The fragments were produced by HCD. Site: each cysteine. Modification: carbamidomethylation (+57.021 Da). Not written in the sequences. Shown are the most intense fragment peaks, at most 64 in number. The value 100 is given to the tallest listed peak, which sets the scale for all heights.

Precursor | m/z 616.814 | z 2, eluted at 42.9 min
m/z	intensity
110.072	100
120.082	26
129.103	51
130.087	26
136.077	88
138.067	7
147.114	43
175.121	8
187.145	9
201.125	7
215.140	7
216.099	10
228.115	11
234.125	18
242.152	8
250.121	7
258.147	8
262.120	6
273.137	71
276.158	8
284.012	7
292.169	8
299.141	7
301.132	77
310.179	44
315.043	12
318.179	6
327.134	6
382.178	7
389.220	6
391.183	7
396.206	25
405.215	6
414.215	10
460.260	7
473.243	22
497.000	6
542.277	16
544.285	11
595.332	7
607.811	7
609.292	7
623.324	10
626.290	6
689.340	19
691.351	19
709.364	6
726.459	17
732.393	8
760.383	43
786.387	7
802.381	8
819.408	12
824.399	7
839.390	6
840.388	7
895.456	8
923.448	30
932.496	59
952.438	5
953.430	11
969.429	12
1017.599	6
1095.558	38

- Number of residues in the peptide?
  9 residues long.

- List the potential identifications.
  HYLQFAYYK
P(correct): 99%
Close rivals: none in contention

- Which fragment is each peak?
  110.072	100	immonium H
120.082	26	immonium F
129.103	51	y1-H2O
130.087	26	y1-NH3
136.077	88	immonium Y
138.067	7	unassigned
147.114	43	y1
175.121	8	unassigned
187.145	9	unassigned
201.125	7	unassigned
215.140	7	unassigned
216.099	10	unassigned
228.115	11	unassigned
234.125	18	unassigned
242.152	8	internal LQ
250.121	7	unassigned
258.147	8	unassigned
262.120	6	unassigned
273.137	71	a2
276.158	8	unassigned
284.012	7	unassigned
292.169	8	y2-H2O
299.141	7	internal YY-CO
301.132	77	b2
310.179	44	y2
315.043	12	unassigned
318.179	6	unassigned
327.134	6	internal YY
382.178	7	internal FAY
389.220	6	internal LQF
391.183	7	unassigned
396.206	25	b3-H2O
405.215	6	internal YLQ
414.215	10	b3
460.260	7	internal LQFA
473.243	22	y3
497.000	6	unassigned
542.277	16	b4
544.285	11	y4
595.332	7	unassigned
607.811	7	p-H2O²⁺
609.292	7	unassigned
623.324	10	unassigned
626.290	6	unassigned
689.340	19	b5
691.351	19	y5
709.364	6	unassigned
726.459	17	unassigned
732.393	8	a6
760.383	43	b6
786.387	7	unassigned
802.381	8	y6-NH3
819.408	12	y6
824.399	7	unassigned
839.390	6	unassigned
840.388	7	unassigned
895.456	8	a7
923.448	30	b7
932.496	59	y7
952.438	5	unassigned
953.430	11	unassigned
969.429	12	unassigned
1017.599	6	unassigned
1095.558	38	y8

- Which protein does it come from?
  Endoplasmic reticulum protein SC65 (P3H4, Q92791), residues 297 to 305; it is shared, with other genes numbering 1.

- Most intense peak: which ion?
  m/z 110.072 is identified as immonium H, representing the immonium ion of histidine.

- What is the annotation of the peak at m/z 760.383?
  m/z 760.383 is labelled b6, which refers to the first 6 residues (HYLQFA), charge 1+.